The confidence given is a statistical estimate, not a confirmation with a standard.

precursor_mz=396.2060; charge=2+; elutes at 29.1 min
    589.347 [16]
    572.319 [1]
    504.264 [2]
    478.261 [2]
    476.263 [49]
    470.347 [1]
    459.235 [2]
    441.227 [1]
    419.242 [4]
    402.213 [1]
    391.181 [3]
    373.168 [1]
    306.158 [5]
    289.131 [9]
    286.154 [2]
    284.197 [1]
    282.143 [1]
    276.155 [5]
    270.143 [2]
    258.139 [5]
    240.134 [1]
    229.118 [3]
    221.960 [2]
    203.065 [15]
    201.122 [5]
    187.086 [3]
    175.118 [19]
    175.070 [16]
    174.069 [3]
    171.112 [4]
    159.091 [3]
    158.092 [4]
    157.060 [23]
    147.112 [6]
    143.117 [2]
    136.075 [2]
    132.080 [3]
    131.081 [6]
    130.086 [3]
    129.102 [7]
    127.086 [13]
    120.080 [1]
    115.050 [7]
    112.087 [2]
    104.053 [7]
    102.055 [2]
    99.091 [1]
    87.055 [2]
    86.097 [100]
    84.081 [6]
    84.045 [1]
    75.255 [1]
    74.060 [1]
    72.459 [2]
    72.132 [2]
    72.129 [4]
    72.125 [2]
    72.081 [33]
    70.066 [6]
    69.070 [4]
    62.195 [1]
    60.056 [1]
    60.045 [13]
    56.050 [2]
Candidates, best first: {"SDIGLMR": "secure, 99%"}
PTMs: none
Elemental formula: C32H58N10O11S
Precursor mass error: -4.1 ppm
Explained intensity: 61%
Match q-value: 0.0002
From protein: PPM-type phosphatase domain-containing protein (NITMOv2_1451, A0A0K2GAA2)
Measured neutral mass: 790.397 Da
Labelled peaks: 175.118 = y1 | 306.158 = y2 | 419.242 = y3 | 476.263 = y4 | 589.347 = y5 | 203.065 = b2 | 373.168 = b4 | 158.092 = y1-NH3 | 289.131 = y2-NH3 | 402.213 = y3-NH3 | 459.235 = y4-NH3 | 572.319 = y5-NH3 | 60.045 = a1 | 175.070 = a2 | 143.117 = int. IG-CO | 171.112 = int. IG | 201.122 = int. DI-CO | 229.118 = int. DI | 284.197 = int. IGL | 86.097 = imm L/I | 104.053 = imm M | 112.087 = imm R-NH3

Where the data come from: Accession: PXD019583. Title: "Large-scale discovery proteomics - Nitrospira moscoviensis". The sample analysed here came from Nitrospira moscoviensis. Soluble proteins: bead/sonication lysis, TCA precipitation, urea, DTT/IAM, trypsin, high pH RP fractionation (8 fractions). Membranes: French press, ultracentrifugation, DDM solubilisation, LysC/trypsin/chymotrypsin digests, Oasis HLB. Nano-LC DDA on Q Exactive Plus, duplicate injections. Experimental condition: run type: fraction series; strain: M-1; genome: NZ_CP011801.1; material: cells; medium: NOB mineral salts medium with nitrite; setting: membrane bioreactor, steady state; extract: soluble protein fraction, high pH reversed-phase fractionated; fraction: high pH fraction 2. The protein sample was treated with trypsin for digestion.